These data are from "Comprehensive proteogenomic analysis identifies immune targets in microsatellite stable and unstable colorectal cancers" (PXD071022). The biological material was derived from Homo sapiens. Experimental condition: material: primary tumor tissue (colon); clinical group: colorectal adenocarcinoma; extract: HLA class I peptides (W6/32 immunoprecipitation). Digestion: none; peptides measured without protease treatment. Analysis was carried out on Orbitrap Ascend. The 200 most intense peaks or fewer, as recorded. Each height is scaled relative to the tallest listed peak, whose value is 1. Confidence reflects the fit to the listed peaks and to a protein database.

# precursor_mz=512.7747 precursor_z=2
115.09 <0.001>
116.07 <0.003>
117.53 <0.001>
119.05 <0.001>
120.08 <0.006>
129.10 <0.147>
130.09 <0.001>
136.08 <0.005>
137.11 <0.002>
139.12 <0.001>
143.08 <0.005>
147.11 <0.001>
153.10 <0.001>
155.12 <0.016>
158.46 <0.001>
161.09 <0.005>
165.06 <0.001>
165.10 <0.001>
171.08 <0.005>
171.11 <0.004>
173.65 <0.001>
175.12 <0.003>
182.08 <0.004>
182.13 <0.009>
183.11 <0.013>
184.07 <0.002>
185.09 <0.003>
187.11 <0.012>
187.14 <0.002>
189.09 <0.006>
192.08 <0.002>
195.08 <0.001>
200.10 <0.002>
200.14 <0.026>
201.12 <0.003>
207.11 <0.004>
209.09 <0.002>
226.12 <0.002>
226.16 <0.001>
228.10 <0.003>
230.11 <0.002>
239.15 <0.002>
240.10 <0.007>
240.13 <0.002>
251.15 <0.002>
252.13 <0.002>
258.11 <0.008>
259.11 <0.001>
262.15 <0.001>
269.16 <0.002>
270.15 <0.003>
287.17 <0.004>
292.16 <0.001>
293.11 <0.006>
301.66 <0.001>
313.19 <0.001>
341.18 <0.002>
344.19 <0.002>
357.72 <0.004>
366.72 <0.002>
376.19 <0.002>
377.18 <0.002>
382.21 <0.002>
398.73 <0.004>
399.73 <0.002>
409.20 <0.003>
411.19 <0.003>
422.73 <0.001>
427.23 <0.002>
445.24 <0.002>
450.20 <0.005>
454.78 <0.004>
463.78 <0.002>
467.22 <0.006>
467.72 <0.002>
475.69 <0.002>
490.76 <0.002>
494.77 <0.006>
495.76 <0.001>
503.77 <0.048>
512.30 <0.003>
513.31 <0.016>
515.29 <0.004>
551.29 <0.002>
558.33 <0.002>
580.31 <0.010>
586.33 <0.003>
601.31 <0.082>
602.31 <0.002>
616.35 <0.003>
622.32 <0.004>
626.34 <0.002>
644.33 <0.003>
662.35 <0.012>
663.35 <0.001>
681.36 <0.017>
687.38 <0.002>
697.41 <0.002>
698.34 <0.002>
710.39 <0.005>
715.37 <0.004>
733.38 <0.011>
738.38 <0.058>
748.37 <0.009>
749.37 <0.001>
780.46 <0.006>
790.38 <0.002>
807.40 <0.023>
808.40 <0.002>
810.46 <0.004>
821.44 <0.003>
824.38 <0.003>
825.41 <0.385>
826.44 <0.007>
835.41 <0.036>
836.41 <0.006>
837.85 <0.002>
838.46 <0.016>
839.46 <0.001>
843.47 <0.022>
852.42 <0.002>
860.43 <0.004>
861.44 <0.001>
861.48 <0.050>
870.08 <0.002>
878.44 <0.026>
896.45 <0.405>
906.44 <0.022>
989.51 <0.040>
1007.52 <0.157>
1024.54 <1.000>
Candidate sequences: {"KASGTLREY": 0.99}
Mods: none
Monoisotopic mass: 1023.5349 Da
Precursor mass error: -0.1 ppm
Share of listed intensity explained: 71%
From protein: Large ribosomal subunit protein eL20 (RPL18A, Q02543)
Position in protein: 2-10
Species: Homo sapiens
Order not fixed by the main ion series: none
Peak labels: 182.08 is y1, 467.22 is y3, 580.31 is y4, 681.36 is y5, 341.18 is y5++, 738.38 is y6, 825.41 is y7, 896.45 is y8, 200.14 is b2, 287.17 is b3, 344.19 is b4, 445.24 is b5, 558.33 is b6, 357.72 is b7++, 843.47 is b8, 293.11 is y2-H2O, 450.20 is y3-NH3, 807.40 is y7-H2O, 878.44 is y8-H2O, 182.13 is b2-H2O, 183.11 is b2-NH3, 269.16 is b3-H2O, 270.15 is b3-NH3, 427.23 is b5-H2O, 697.41 is b7-NH3, 826.44 is b8-NH3, 503.77 is precursor-H2O++, 1024.54 is precursor, 136.08 is imm Y, 808.40 is y7-H2O iso1